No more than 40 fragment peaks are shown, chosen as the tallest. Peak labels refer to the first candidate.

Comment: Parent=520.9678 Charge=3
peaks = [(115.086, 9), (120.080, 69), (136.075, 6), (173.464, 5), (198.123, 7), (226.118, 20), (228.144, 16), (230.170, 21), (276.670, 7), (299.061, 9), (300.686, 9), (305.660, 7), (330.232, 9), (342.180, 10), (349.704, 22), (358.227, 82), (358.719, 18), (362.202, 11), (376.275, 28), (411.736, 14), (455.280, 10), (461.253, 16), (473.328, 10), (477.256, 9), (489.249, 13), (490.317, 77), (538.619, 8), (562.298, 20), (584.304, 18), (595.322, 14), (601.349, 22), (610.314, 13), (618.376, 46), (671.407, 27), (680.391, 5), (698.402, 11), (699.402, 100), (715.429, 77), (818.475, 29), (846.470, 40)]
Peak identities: 120.080 (imm F), 198.123 (internal-PQ-CO), 226.118 (internal-PQ), 230.170 (intact tag), 330.232 (a1), 342.180 (internal-PPF), 349.704 (y4-NH3++), 358.227 (b1), 376.275 (y1), 455.280 (b2), 489.249 (internal-PPFF), 490.317 (y2), 601.349 (y3-NH3), 618.376 (y3), 671.407 (a4), 698.402 (y4-NH3), 699.402 (b4), 715.429 (y4), 818.475 (a5), 846.470 (b5)
Candidate peptides: {"(+229.16)-QPPFFPQNK(+229.16)": "99%"}
Modified residues: a TMT 6/10/11-plex tag on the N-terminus and a TMT 6/10/11-plex tag on K9 | Matched intensity: 76% | Backbone bonds with an ion: 7 of 8 | Observed mass: 1559.882 Da

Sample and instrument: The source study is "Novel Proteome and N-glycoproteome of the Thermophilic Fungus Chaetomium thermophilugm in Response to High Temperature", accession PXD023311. The material is from Thermochaetoides thermophila. The study asks how the thermophilic fungus Chaetomium thermophilum adapts to high temperature. Mycelia grown for 3 days at the minimum, optimum and maximum growth temperatures (30, 50 and 55 °C) were compared by TMT-labelled quantitative proteomics and HILIC-enriched N-glycoproteomics. Sample conditions: strain: CGMCC 3.17990; material: mycelium; medium: CCM medium; time: 3 days growth; temperature: 30, 50 and 55 °C mixed in one TMT set; fraction: 6. Proteins were subjected to digestion with trypsin. Recorded with HCD fragmentation (instrument: Q Exactive Plus).